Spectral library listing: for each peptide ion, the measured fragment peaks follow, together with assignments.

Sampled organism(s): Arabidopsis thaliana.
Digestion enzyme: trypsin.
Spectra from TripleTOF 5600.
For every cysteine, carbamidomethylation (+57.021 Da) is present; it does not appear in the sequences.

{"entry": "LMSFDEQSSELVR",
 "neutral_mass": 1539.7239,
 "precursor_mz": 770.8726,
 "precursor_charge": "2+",
 "ms2": [[117.069,8],[159.116,4],[169.133,4],[171.108,4],[175.117,12,"y1"],[217.136,13,"a2"],[235.113,6],[245.073,8],[245.138,8],[258.114,4],[285.158,6],[314.153,9,"b3-H2O"],[332.170,4,"b3"],[350.130,6,"internal SFD"],[387.268,6,"y3"],[421.091,4],[440.222,4],[451.212,4],[461.221,4,"b4-H2O"],[479.167,6],[483.196,4],[536.771,4],[558.793,4],[577.037,6],[603.344,18,"y5"],[648.822,6],[690.384,37,"y6"],[714.337,12,"y12 2+"],[761.877,8,"precursor-H2O 2+"],[801.412,6,"y7-NH3"],[818.433,22,"y7"],[826.484,4],[873.472,4],[920.369,6,"b8-H2O"],[929.453,8,"y8-H2O"],[933.418,8],[947.470,16,"y8"],[947.524,14],[948.509,4],[990.512,4],[1045.505,6],[1062.511,36,"y9"],[1063.501,8],[1074.500,4],[1100.503,4],[1136.487,4],[1209.569,28,"y10"],[1210.598,4],[1266.554,4],[1275.495,4],[1278.608,3,"y11-H2O"],[1279.573,4,"y11-NH3"],[1296.612,100,"y11"],[1366.614,4,"b12"],[1427.562,2],[1427.649,6,"y12"],[1437.642,4],[1552.695,2],[1586.693,2],[1633.636,2],[1667.870,2],[1801.872,2]]}
Est. probability: 0.99

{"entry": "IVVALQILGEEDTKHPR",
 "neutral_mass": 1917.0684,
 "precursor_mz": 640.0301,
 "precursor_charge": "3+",
 "ms2": [[105.068,3],[110.073,4,"imm H"],[171.111,8,"internal VA"],[175.117,4,"y1"],[185.164,27,"a2"],[213.159,37,"b2"],[214.157,8],[231.124,11],[239.173,5],[242.146,19],[243.142,5],[272.172,27,"y2"],[284.194,12,"internal VAL"],[289.072,7],[312.224,6,"b3"],[313.185,15,"internal ALQ"],[383.262,11,"b4"],[395.231,6],[409.229,24,"y3"],[412.124,6],[412.257,6,"internal VALQ"],[426.268,6,"internal ALQI"],[470.178,9],[487.180,6],[488.180,11],[525.342,6],[534.750,9,"y9 2+"],[537.325,9,"y4"],[546.226,13],[564.237,16],[591.292,9,"y10 2+"],[622.282,47],[638.374,19,"y5"],[711.880,12,"y12 2+"],[753.397,14,"y6"],[758.409,17],[768.411,16,"y13 2+"],[779.337,7],[803.930,33,"y14 2+"],[836.438,4],[853.467,100,"y15 2+"],[882.437,19,"y7"],[892.420,8],[902.996,7,"y16 2+"],[903.513,4],[933.476,4],[1011.481,13,"y8"],[1036.565,4],[1068.506,99,"y9"],[1069.495,11],[1071.551,3],[1075.509,2],[1116.529,3],[1164.568,4,"y10-NH3"],[1181.587,53,"y10"],[1182.576,10],[1246.633,4],[1294.686,26,"y11"],[1297.671,4],[1317.668,4],[1405.736,3],[1416.742,3],[1422.740,6,"y12"],[1918.083,42]]}
Est. probability: 0.99